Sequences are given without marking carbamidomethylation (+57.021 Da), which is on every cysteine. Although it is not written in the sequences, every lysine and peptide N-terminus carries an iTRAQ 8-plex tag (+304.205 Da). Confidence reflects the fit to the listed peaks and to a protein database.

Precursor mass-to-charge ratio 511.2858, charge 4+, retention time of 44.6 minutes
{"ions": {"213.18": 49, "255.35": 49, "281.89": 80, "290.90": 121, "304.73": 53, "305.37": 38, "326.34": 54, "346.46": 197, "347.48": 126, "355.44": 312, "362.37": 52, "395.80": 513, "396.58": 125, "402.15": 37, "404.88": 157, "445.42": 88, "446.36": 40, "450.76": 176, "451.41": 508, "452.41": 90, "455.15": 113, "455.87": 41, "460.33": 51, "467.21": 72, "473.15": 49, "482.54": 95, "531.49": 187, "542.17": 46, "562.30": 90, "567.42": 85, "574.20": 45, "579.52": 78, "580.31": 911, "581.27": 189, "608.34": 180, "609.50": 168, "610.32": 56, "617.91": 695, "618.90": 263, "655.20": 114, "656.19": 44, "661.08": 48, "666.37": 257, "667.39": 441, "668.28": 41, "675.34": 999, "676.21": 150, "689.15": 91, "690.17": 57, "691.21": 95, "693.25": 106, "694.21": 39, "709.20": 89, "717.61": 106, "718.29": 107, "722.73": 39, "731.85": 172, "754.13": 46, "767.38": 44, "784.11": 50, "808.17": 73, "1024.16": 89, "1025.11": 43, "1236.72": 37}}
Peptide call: GM[Oxidation]VTVTDPDLIEK 99%
Molecular formula: C75[13C]14H152N20[15N]2O29S; Error: -4.2 ppm; Cleavages seen: 10 of 12; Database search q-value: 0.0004; Source protein: Ubiquitin-like modifier activating enzyme 6 (Uba6, A0ABK0LTY5); Measured neutral mass: 2041.114 Da; Residues whose order the peaks leave open: D7-D9
Fragment ions:
290.90: y2 2+
355.44: b4 2+
362.37: b1
404.88: b5 2+
451.41: y1
452.41: y1 isotope
455.15: b6 2+
562.30: y2-H2O
567.42: y7 2+
580.31: y2 or a3
608.34: b3
617.91: y8 2+
666.37: b10-H2O 2+
667.39: y9 2+
675.34: b10 2+
693.25: y3
694.21: y3 isotope
709.20: b4 or y10-H2O 2+
718.29: y10 2+
731.85: b11 2+
767.38: y11 2+
1236.72: b9

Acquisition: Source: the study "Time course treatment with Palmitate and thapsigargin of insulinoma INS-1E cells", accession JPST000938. The origin of the sample is Rattus rattus. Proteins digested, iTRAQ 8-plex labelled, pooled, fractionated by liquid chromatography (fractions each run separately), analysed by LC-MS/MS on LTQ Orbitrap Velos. The sample: material: INS-1E insulinoma cells; strain: INS-1E. Enzyme used for proteolysis: trypsin. Which instrument and fragmentation? LTQ Orbitrap Velos and CID. Expect fragment mass errors of up to 0.5 m/z.